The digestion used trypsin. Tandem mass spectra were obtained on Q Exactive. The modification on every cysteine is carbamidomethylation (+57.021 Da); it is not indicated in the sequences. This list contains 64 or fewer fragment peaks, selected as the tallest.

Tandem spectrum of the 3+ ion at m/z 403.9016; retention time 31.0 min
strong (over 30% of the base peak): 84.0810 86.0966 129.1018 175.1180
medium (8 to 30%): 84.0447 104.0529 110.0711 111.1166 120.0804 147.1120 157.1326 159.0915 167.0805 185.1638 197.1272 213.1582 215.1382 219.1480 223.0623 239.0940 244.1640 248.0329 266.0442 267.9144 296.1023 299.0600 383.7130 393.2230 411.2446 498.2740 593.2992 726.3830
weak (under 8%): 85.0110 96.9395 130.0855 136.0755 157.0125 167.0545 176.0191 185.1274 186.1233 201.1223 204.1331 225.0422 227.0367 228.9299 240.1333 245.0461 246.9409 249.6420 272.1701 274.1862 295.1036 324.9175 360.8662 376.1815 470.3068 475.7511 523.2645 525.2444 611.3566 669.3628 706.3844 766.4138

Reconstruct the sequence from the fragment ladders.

The precursor has m/z 403.9016 and charge 3+, which gives a neutral mass of 1208.683 Da.

y ions read from the C-terminal end; the starting point is water plus a proton (19.018):
y1 175.1180: +156.1002 = R
y2 274.1862: +99.0682 = V
y3 411.2446: +137.0584 = H
y4 498.2740: +87.0294 = S
y5 611.3566: +113.0826 = L/I
y6 726.3830: +115.0264 = D
Subtract the last y ion from the whole peptide (MH+): 483.31 = a gap of unknown composition

Reading, N- to C-terminus: [gap 483.31]DLSHVR (unresolved stretches are given as masses). Each L may be isoleucine.

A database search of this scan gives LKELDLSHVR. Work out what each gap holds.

LKEL accounts for the 483.31 gap (calc. 483.306).
The peptide's calculated mass is 1208.688 Da.

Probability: 0.99
Identified fragments:
* 86.0966 = L/I immonium
* 84.0810 = K-NH3 immonium
* 175.1180 = y1
* 110.0711 = H immonium
* 498.2740 = y4
* 726.3830 = y6
* 84.0447 = E-H2O immonium
* 411.2446 = y3
* 611.3566 = y5
* 249.6420 = y4^2
* 274.1862 = y2
* 475.7511 = y8-H2O^2